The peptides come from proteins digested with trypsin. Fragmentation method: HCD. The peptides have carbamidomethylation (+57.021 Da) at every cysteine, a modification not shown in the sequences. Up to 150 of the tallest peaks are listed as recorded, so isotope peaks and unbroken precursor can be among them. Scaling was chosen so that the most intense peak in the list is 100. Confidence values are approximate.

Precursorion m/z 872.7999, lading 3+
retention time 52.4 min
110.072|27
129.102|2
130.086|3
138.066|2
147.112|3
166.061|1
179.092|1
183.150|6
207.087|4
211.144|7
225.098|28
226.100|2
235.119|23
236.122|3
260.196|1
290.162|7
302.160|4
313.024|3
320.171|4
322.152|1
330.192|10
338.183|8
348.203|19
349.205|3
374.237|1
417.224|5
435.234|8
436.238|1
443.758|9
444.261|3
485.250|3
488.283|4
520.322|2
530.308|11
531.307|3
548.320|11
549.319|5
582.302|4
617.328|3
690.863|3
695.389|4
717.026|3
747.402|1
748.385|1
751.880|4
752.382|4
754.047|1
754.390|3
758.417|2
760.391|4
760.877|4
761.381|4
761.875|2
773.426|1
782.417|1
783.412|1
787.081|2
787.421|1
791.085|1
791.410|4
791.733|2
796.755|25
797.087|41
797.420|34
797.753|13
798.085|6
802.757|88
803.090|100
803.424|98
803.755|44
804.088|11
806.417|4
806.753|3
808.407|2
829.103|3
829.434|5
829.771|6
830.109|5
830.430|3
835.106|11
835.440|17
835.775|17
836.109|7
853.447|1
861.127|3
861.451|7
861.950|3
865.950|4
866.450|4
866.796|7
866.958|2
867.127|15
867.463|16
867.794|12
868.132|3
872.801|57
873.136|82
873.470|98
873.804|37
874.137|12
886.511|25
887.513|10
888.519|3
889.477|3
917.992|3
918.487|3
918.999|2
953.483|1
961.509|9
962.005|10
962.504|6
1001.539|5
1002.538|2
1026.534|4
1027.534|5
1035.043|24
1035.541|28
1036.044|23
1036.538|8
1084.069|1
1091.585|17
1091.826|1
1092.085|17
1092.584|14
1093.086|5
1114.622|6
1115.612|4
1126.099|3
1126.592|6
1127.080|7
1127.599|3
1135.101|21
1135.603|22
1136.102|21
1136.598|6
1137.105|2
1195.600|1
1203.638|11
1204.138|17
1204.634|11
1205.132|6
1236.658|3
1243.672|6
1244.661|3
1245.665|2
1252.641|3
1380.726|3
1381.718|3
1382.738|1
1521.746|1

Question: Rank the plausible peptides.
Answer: IPHSIFSLNNLHELDLRENNLK
Match probability: 0.99

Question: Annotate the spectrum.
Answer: y20 3+ iso1 (803.090), y20 3+ iso2 (803.424), precursor 3+ iso2 (873.470), y20 3+ (802.757), precursor 3+ iso1 (873.136), precursor 3+ (872.801), y20 3+ iso3 (803.755), precursor 3+ iso3 (873.804), HS internal (225.098), y17 2+ iso1 (1035.541), imm(H) (110.072), y7 (886.511), y17 2+ (1035.043), y17 2+ iso2 (1036.044), PH internal (235.119), y19 2+ iso1 (1135.603), y19 2+ (1135.101), y19 2+ iso2 (1136.102), b3 (348.203), y21 3+ iso1 (835.440), y20 2+ iso1 (1204.138), y18 2+ (1091.585), y21 3+ iso2 (835.775), y18 2+ iso1 (1092.085), precursor-NH3 3+ iso1 (867.463), precursor-NH3 3+ (867.127), y18 2+ iso2 (1092.584), precursor-NH3 3+ iso2 (867.794), y21 3+ (835.106), b5 (548.320), y20 2+ iso2 (1204.634), b5-H2O (530.308), y20 2+ (1203.638), y7 iso1 (887.513), b3-H2O (330.192), y16 2+ iso1 (962.005), y16 2+ (961.509), y7 2+ (443.758), HSI internal (338.183), y17 2+ iso3 (1036.538), b4 (435.234), b2 (211.144), y14 2+ (861.451), y21 3+ iso3 (836.109), precursor-H2O 3+ (866.796), y10 (1243.672), y20 2+ iso3 (1205.132), y9 (1114.622), y16 2+ iso2 (962.504), a2 (183.150), y19 2+ iso3 (1136.598), y19-NH3 2+ (1126.592), y8 (1001.539), b5 iso1 (549.319), b4-H2O (417.224), y18 2+ iso3 (1093.086), b6 (695.389), y17-NH3 2+ (1026.534), PHSIF internal (582.302), y4 (488.283), HS-H2O internal (207.087), b15 2+ iso1 (866.450), HSI-H2O internal (320.171), b15 2+ (865.950), y11 (1380.726), y11 2+ (690.863), y7 2+ iso1 (444.261), y1 (147.112), HSIF internal (485.250), y7 iso2 (888.519), precursor-NH3 3+ iso3 (868.132), y15 2+ iso1 (918.487), y19-H2O 2+ (1126.099), y14 2+ iso1 (861.950), b3 iso1 (349.205), PH internal iso1 (236.122), y11 iso1 (1381.718), b5-H2O iso1 (531.307), y15 2+ (917.992), y5 (617.328), y1-NH3 (130.086), y1-H2O (129.102), y8 iso1 (1002.538), a5 (520.322), b15 2+ iso2 (866.958), HS internal iso1 (226.100), y3 (374.237), y12 2+ (747.402), PHS internal (322.152), y6 (773.426), y2 (260.196), b7 (782.417), b4 iso1 (436.238)